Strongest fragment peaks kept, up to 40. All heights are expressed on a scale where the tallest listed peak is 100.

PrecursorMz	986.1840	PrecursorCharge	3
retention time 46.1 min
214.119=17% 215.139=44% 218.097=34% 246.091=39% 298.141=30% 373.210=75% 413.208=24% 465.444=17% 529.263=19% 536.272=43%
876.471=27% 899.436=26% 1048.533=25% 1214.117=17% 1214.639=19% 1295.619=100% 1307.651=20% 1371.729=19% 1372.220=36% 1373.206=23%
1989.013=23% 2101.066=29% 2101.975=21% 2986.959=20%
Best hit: TIESVNVIISTYTDKLMGDIQVYPEK [0.90]
Mods: none
Chemical formula: C132H214N30O44S
Monoisotopic mass: 2955.5151 Da
Bond coverage: 7 of 25
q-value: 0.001
Residues whose order the peaks leave open: T1-I2, E3-V5, N6-I8, I9-M17, G18-D19, I20-V22, P24-K26
Matched peaks: 215.139 -> b2; 373.210 -> y3; 413.208 -> b4-H2O; 536.272 -> y4; 876.471 -> y7; 1048.533 -> y9; 1214.117 -> y21^2+; 2101.066 -> y18

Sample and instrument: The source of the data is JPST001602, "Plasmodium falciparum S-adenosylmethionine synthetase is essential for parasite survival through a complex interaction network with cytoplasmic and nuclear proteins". Digested with trypsin. These are HCD spectra.